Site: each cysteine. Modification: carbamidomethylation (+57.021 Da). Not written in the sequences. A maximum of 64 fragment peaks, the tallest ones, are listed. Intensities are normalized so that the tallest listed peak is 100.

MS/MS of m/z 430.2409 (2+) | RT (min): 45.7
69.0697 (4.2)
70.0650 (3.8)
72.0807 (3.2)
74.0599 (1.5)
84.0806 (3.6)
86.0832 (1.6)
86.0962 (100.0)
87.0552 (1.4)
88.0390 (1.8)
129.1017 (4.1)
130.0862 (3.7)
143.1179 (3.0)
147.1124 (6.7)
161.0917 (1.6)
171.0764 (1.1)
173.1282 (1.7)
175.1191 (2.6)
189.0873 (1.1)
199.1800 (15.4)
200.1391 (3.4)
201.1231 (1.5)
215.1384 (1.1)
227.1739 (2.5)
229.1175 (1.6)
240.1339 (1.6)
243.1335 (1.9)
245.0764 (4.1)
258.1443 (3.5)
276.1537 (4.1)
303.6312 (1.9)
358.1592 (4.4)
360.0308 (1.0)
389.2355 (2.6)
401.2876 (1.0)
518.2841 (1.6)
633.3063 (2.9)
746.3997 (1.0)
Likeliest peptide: ILDELEK
Assignment confidence: 45%
Other possibilities: LLDEIEK, 45%
The sequence fits with Ile and with Leu.
Precursor neutral mass: 858.467 Da
Peak annotations under the best match: {"84.0806": "K-NH3 immonium", "86.0962": "L/I immonium", "88.0390": "D immonium", "129.1017": "y1-H2O", "130.0862": "y1-NH3", "147.1124": "y1", "199.1800": "a2", "201.1231": "LD-CO internal", "215.1384": "EL-CO internal", "227.1739": "b2", "229.1175": "LD internal", "243.1335": "EL internal", "245.0764": "DE internal", "258.1443": "y2-H2O", "276.1537": "y2", "358.1592": "LDE internal", "389.2355": "y3", "518.2841": "y4", "633.3063": "y5", "746.3997": "y6"}

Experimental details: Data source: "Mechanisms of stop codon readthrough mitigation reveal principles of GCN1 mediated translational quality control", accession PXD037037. The study's record names Caenorhabditis elegans and Homo sapiens. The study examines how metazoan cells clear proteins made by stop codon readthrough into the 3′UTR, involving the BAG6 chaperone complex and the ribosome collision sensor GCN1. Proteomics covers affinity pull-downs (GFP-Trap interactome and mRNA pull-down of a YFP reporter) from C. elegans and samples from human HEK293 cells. Proteolytic enzyme: trypsin. Instrument: Q Exactive HF, HCD.